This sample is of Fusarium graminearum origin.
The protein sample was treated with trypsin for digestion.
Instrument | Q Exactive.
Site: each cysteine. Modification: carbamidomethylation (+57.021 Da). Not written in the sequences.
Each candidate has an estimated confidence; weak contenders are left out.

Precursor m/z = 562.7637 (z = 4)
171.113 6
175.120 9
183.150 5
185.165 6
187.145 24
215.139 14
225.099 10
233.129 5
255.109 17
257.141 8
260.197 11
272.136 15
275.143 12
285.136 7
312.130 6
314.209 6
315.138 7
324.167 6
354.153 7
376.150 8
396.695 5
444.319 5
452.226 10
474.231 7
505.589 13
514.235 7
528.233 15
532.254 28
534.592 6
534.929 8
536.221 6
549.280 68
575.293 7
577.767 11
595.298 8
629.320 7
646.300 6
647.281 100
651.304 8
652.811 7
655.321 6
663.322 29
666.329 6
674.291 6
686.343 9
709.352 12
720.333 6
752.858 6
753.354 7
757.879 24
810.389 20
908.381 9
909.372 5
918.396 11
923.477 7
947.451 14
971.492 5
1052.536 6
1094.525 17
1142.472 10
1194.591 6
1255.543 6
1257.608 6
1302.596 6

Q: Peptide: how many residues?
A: Number of residues: 18.

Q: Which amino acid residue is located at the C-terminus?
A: R, that is, arginine.

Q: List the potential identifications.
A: DRPYDPSSHVFHFNPYNR (99%)

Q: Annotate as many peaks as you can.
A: b5+ = 647.281 | y4+ = 549.280 | y5+ = 663.322 | b4+ = 532.254 | y6+ = 810.389 | y8+ = 1094.525 | b2-NH3+ = 255.109 | b9++ = 528.233 | b2+ = 272.136 | y7+ = 947.451 | y4++ = 275.143 | y11++ = 709.352 | b8+ = 918.396 | b10++ = 577.767 | y3+ = 452.226 | int(SH) = 225.099 | y1+ = 175.120 | int(PYD) = 376.150 | b11++ = 651.304 | int(FH-CO) = 257.141 | y13+++ iso1 = 534.929 | y7++ = 474.231 | b5-H2O++ = 315.138 | y12++ iso1 = 753.354 | b4-H2O+ = 514.235 | int(FH) = 285.136 | y5-NH3+ = 646.300 | y12++ = 752.858 | int(SHV) = 324.167 | y13+++ = 534.592 | int(PSSHVF) = 655.321 | int(SSH) = 312.130

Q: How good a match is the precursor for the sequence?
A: Theoretical m/z = 562.7634, thus error = +0.5 ppm.